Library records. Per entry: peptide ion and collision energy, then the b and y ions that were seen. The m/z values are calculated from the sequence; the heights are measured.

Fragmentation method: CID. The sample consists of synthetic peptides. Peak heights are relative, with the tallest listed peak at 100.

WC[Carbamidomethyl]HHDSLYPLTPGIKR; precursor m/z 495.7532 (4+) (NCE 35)
```text
152.111   0.3 (y2²⁺)
158.445   0.9 (y4³⁺)
175.119   6.9 (y1)
190.796   0.3 (y5³⁺)
207.750   0.6 (b4³⁺)
224.478   0.5 (y6³⁺)
237.163   1.9 (y4²⁺)
242.592   1.3 (b3²⁺)
246.092   1.6 (b5³⁺)
262.173   0.9 (y7³⁺)
275.103   1.0 (b6³⁺)
285.690   80.1 (y5²⁺)
294.524   21.0 (y8³⁺)
303.214   4.3 (y2)
311.121   3.0 (b4²⁺)
336.214   11.9 (y6²⁺)
347.117   4.3 (b2)
348.878   8.1 (y9³⁺)
367.152   3.7 (b8³⁺)
368.635   13.1 (b5²⁺)
399.503   2.4 (b9³⁺)
412.151   7.4 (b6²⁺)
415.584   2.2 (y11³⁺)
416.298   6.3 (y3)
437.198   4.2 (b10³⁺)
441.282   100.0 (y8²⁺)
453.926   2.6 (y12³⁺)
468.693   30.7 (b7²⁺)
470.880   9.1 (b11³⁺)
473.319   21.7 (y4)
499.612   2.3 (y13³⁺)
503.231   1.4 (b12³⁺)
522.814   28.7 (y9²⁺)
545.298   23.8 (y14³⁺)
550.224   86.7 (b8²⁺)
570.372   84.9 (y5)
579.356   8.8 (y10²⁺)
598.642   37.9 (y15³⁺)
598.751   37.9 (b9²⁺)
621.235   9.2 (b4)
622.872   11.0 (y11²⁺)
655.293   56.0 (b10²⁺)
671.420   23.9 (y6)
680.385   7.1 (y12²⁺)
705.817   28.5 (b11²⁺)
736.262   1.1 (b5)
748.915   2.3 (y13²⁺)
754.343   1.1 (b12²⁺)
784.504   2.0 (y7)
817.444   1.0 (y14²⁺)
823.294   1.5 (b6)
881.557   2.8 (y8)
897.459   0.1 (y15²⁺)
903.443   0.5 (b15²⁺)
936.378   3.5 (b7)
1044.620   0.2 (y9)
1099.441   8.0 (b8)
1309.578   0.1 (b10)
```

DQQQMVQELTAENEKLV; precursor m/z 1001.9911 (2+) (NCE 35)
```text
359.265   10.4 (y3)
372.151   9.5 (b3)
452.243   0.6 (y8²⁺)
488.308   6.5 (y4)
500.210   9.6 (b4)
573.306   2.6 (y10²⁺)
602.351   34.5 (y5)
631.250   22.2 (b5)
637.335   1.1 (y11²⁺)
730.319   35.4 (b6)
731.393   58.9 (y6)
752.390   1.6 (y13²⁺)
802.430   56.0 (y7)
816.419   1.9 (y14²⁺)
858.377   16.4 (b7)
880.448   16.3 (y15²⁺)
886.910   12.0 (b15²⁺)
903.478   82.0 (y8)
943.452   100.0 (b16²⁺)
944.478   37.5 (y16²⁺)
987.420   19.0 (b8)
1016.562   20.0 (y9)
1100.504   50.8 (b9)
1145.605   33.0 (y10)
1201.552   38.1 (b10)
1272.589   22.7 (b11)
1273.663   70.1 (y11)
1372.732   26.2 (y12)
1401.631   28.8 (b12)
1503.772   15.9 (y13)
1515.674   6.6 (b13)
1631.831   7.8 (y14)
1644.717   11.5 (b14)
1759.890   1.2 (y15)
1772.812   0.9 (b15)
```

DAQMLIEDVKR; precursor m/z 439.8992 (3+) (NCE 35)
```text
175.119   0.7 (y1)
187.071   11.7 (b2)
259.158   2.2 (y4²⁺)
303.214   0.9 (y2)
315.130   8.6 (b3)
323.680   7.7 (y5²⁺)
380.222   14.5 (y6²⁺)
402.282   9.9 (y3)
446.170   1.4 (b4)
502.284   62.9 (y8²⁺)
517.309   1.9 (y4)
559.254   7.3 (b5)
566.313   100.0 (y9²⁺)
572.289   0.5 (b10²⁺)
601.832   3.6 (y10²⁺)
646.352   6.8 (y5)
672.339   0.8 (b6)
759.436   0.5 (y6)
801.381   0.3 (b7)
872.520   0.3 (y7)
916.408   0.2 (b8)
```

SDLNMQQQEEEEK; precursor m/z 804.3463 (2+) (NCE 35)
```text
276.155   6.5 (y2)
316.150   8.1 (b3)
405.198   16.9 (y3)
430.193   18.5 (b4)
524.233   9.8 (y8²⁺)
534.241   49.8 (y4)
561.234   35.6 (b5)
589.753   6.9 (y9²⁺)
646.775   24.6 (y10²⁺)
663.283   36.7 (y5)
689.292   27.5 (b6)
703.317   50.5 (y11²⁺)
760.830   42.9 (y12²⁺)
791.342   45.4 (y6)
817.351   3.4 (b7)
919.400   94.1 (y7)
945.409   22.7 (b8)
1047.459   100.0 (y8)
1074.452   12.5 (b9)
1178.499   54.7 (y9)
1203.495   19.7 (b10)
1292.542   18.3 (y10)
1332.537   22.8 (b11)
1405.626   2.6 (y11)
1461.580   16.2 (b12)
```

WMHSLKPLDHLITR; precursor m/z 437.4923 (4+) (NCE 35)
```text
175.119   3.2 (y1)
195.129   1.3 (y3²⁺)
228.097   1.6 (b3²⁺)
251.671   14.3 (y4²⁺)
252.145   14.3 (y6³⁺)
276.167   18.5 (y2)
289.840   7.7 (y7³⁺)
294.155   0.4 (b7³⁺)
318.127   3.8 (b2)
320.200   14.6 (y5²⁺)
322.191   46.4 (y8³⁺)
328.155   0.5 (b5²⁺)
364.889   3.0 (y9³⁺)
370.192   2.1 (b9³⁺)
377.714   3.9 (y6²⁺)
389.251   54.3 (y3)
392.202   13.4 (b6²⁺)
415.878   16.8 (b10³⁺)
431.594   10.7 (y11³⁺)
453.573   11.6 (b11³⁺)
455.186   2.7 (b3)
477.281   54.2 (y12³⁺)
482.782   100.0 (y8²⁺)
491.267   2.5 (b12³⁺)
497.271   1.7 (b8²⁺)
502.335   20.2 (y4)
520.961   70.5 (y13³⁺)
524.950   6.0 (b13³⁺)
542.218   9.0 (b4)
546.830   13.5 (y9²⁺)
554.784   9.4 (b9²⁺)
603.372   0.8 (y10²⁺)
623.313   26.4 (b10²⁺)
639.394   11.8 (y5)
646.888   7.6 (y11²⁺)
655.302   4.0 (b5)
679.856   1.2 (b11²⁺)
736.398   0.6 (b12²⁺)
754.421   2.4 (y6)
783.397   1.3 (b6)
786.921   0.1 (b13²⁺)
867.505   0.1 (y7)
880.450   0.1 (b7)
964.557   0.2 (y8)
993.534   0.1 (b8)
1092.652   0.5 (y9)
1108.561   0.2 (b9)
```

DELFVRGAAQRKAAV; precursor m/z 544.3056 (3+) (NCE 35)
```text
189.123   0.7 (y2)
245.077   20.2 (b2)
260.160   0.2 (y3)
272.682   0.7 (y5²⁺)
336.711   0.4 (y6²⁺)
358.161   5.6 (b3)
372.230   1.8 (y7²⁺)
380.703   0.2 (b6²⁺)
388.255   0.9 (y4)
407.748   0.5 (y8²⁺)
409.214   0.3 (b7²⁺)
436.259   1.2 (y9²⁺)
480.251   0.3 (b9²⁺)
544.280   0.2 (b10²⁺)
544.357   0.2 (y5)
563.844   16.3 (y11²⁺)
604.298   0.3 (b5)
622.331   1.7 (b11²⁺)
637.378   62.7 (y12²⁺)
672.415   2.8 (y6)
686.378   13.1 (b12²⁺)
693.920   100.0 (y13²⁺)
721.897   5.3 (b13²⁺)
743.452   5.2 (y7)
757.415   12.8 (b14²⁺)
758.441   5.2 (y14²⁺)
760.399   0.6 (b6)
814.489   0.5 (y8)
817.420   0.6 (b7)
871.511   2.2 (y9)
888.457   1.3 (b8)
959.495   0.5 (b9)
1087.553   0.1 (b10)
1243.654   0.1 (b11)
```

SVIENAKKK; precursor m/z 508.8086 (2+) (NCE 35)
```text
147.113   3.5 (y1)
187.108   16.4 (b2)
275.208   8.1 (y2)
294.695   1.0 (y5²⁺)
300.192   8.0 (b3)
359.216   2.3 (y6²⁺)
403.303   4.8 (y3)
415.758   100.0 (y7²⁺)
429.234   7.2 (b4)
435.756   3.3 (b8²⁺)
465.293   8.2 (y8²⁺)
474.340   7.7 (y4)
543.277   2.4 (b5)
588.383   29.2 (y5)
614.314   10.4 (b6)
717.425   35.5 (y6)
742.409   5.1 (b7)
830.509   53.3 (y7)
870.504   34.2 (b8)
929.578   0.1 (y8)
```

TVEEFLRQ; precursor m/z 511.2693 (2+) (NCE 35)
```text
147.076   5.1 (y1)
201.123   29.9 (b2)
282.169   0.8 (y4²⁺)
303.178   26.9 (y2)
330.166   7.3 (b3)
411.211   11.9 (y6²⁺)
416.262   15.0 (y3)
438.235   6.5 (b7²⁺)
459.209   9.5 (b4)
460.745   5.2 (y7²⁺)
563.330   16.4 (y4)
606.277   5.6 (b5)
692.373   19.5 (y5)
719.361   9.6 (b6)
821.415   100.0 (y6)
875.462   47.1 (b7)
920.484   0.3 (y7)
```

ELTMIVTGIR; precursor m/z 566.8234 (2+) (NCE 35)
```text
175.119   4.8 (y1)
243.134   5.2 (b2)
273.174   0.1 (y5²⁺)
288.203   5.8 (y2)
344.182   4.6 (b3)
345.224   33.3 (y3)
395.236   1.4 (y7²⁺)
445.760   5.8 (y8²⁺)
446.272   55.3 (y4)
475.222   5.8 (b4)
502.302   1.4 (y9²⁺)
545.341   100.0 (y5)
588.306   11.1 (b5)
658.425   42.5 (y6)
687.375   9.8 (b6)
788.422   10.3 (b7)
789.465   18.0 (y7)
845.444   4.6 (b8)
890.513   24.4 (y8)
958.528   6.9 (b9)
1003.597   0.1 (y9)
```

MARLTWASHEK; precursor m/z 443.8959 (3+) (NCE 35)
```text
147.113   13.6 (y1)
180.097   0.7 (b3²⁺)
203.085   2.3 (b2)
207.111   1.3 (y3²⁺)
236.639   0.6 (b4²⁺)
250.627   9.9 (y4²⁺)
276.155   11.9 (y2)
286.145   14.8 (y5²⁺)
287.163   5.7 (b5²⁺)
359.186   5.8 (b3)
379.185   22.2 (y6²⁺)
380.202   23.5 (b6²⁺)
413.214   10.7 (y3)
415.721   21.0 (b7²⁺)
459.237   2.1 (b8²⁺)
472.270   5.9 (b4)
500.246   54.8 (y4)
527.766   10.5 (b9²⁺)
564.301   16.6 (y9²⁺)
571.283   61.8 (y5)
573.318   28.3 (b5)
592.287   32.4 (b10²⁺)
599.820   100.0 (y10²⁺)
757.363   14.4 (y6)
759.397   11.6 (b6)
830.434   3.2 (b7)
858.410   0.4 (y7)
917.466   1.3 (b8)
1054.525   1.0 (b9)
```

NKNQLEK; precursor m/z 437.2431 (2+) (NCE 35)
```text
147.113   12.0 (y1)
243.127   12.0 (b4²⁺)
243.145   12.0 (b2)
259.153   1.3 (y4²⁺)
276.155   8.4 (y2)
299.669   0.5 (b5²⁺)
316.174   0.2 (y5²⁺)
357.188   4.6 (b3)
364.190   1.0 (b6²⁺)
380.222   36.5 (y6²⁺)
389.239   8.4 (y3)
485.247   5.8 (b4)
517.298   10.4 (y4)
598.331   6.3 (b5)
631.341   100.0 (y5)
727.373   18.4 (b6)
759.436   3.3 (y6)
```

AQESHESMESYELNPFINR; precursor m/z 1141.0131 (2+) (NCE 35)
```text
402.246   5.7 (y3)
416.178   1.0 (b4)
515.201   0.6 (b9²⁺)
549.314   4.3 (y4)
553.237   8.2 (b5)
640.248   1.7 (b11²⁺)
646.367   100.0 (y5)
682.279   28.6 (b6)
691.341   3.2 (y11²⁺)
760.410   58.1 (y6)
761.312   13.2 (b13²⁺)
769.311   13.6 (b7)
800.377   5.9 (y13²⁺)
818.333   4.5 (b14²⁺)
873.494   41.3 (y7)
900.352   15.7 (b8)
933.428   32.3 (y15²⁺)
940.394   14.2 (b16²⁺)
976.944   41.7 (y16²⁺)
1002.537   52.6 (y8)
1029.394   47.8 (b9)
1041.465   23.5 (y17²⁺)
1053.957   1.4 (b18²⁺)
1105.495   7.8 (y18²⁺)
1116.426   10.6 (b10)
1165.600   22.9 (y9)
1252.632   63.3 (y10)
1279.490   24.9 (b11)
1381.675   35.8 (y11)
1408.532   30.0 (b12)
1512.715   21.7 (y12)
1521.616   39.1 (b13)
1599.747   59.0 (y13)
1635.659   67.3 (b14)
1728.790   21.8 (y14)
1732.712   2.2 (b15)
1879.780   4.6 (b16)
1992.864   9.2 (b17)
```

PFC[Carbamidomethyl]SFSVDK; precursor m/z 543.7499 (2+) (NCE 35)
```text
245.128   19.0 (b2)
262.140   8.5 (y2)
298.158   3.3 (y5²⁺)
361.208   3.6 (y3)
405.159   16.9 (b3)
421.689   1.6 (y7²⁺)
448.240   7.9 (y4)
492.191   3.6 (b4)
495.223   4.5 (y8²⁺)
595.309   7.5 (y5)
639.260   2.6 (b5)
682.341   28.0 (y6)
726.292   3.0 (b6)
825.360   7.0 (b7)
842.371   100.0 (y7)
940.387   13.7 (b8)
989.440   25.4 (y8)
```

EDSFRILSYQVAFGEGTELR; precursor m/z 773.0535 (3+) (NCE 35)
```text
245.077   0.2 (b2)
288.161   11.0 (y5²⁺)
288.203   11.0 (y2)
318.143   1.1 (b5²⁺)
332.109   0.7 (b3)
381.193   0.4 (y7²⁺)
417.246   10.2 (y3)
431.227   1.2 (b7²⁺)
454.727   8.3 (y8²⁺)
474.743   2.2 (b8²⁺)
479.177   2.1 (b4)
490.246   7.1 (y9²⁺)
518.293   16.1 (y4)
539.780   8.0 (y10²⁺)
556.275   2.8 (b9²⁺)
575.315   43.1 (y5)
603.809   3.8 (y11²⁺)
620.304   21.0 (b10²⁺)
635.278   4.5 (b5)
669.838   30.3 (b11²⁺)
704.357   23.9 (y6)
705.357   78.1 (b12²⁺)
728.857   7.3 (y13²⁺)
748.362   4.3 (b6)
761.379   100.0 (y7)
778.891   6.0 (b13²⁺)
807.402   18.6 (b14²⁺)
861.446   16.0 (b7)
871.923   39.6 (b15²⁺)
908.447   85.5 (y8)
919.992   4.6 (y16²⁺)
948.479   4.1 (b8)
950.957   7.3 (b17²⁺)
979.484   45.2 (y9)
993.526   2.6 (y17²⁺)
1037.042   2.7 (y18²⁺)
1078.553   12.0 (y10)
1094.555   2.4 (y19²⁺)
1111.542   6.5 (b9)
1206.611   2.0 (y11)
1239.600   5.4 (b10)
1338.669   6.3 (b11)
1369.675   0.4 (y12)
1409.706   3.1 (b12)
1556.774   0.6 (b13)
1613.796   0.6 (b14)
1799.860   0.1 (b16)
```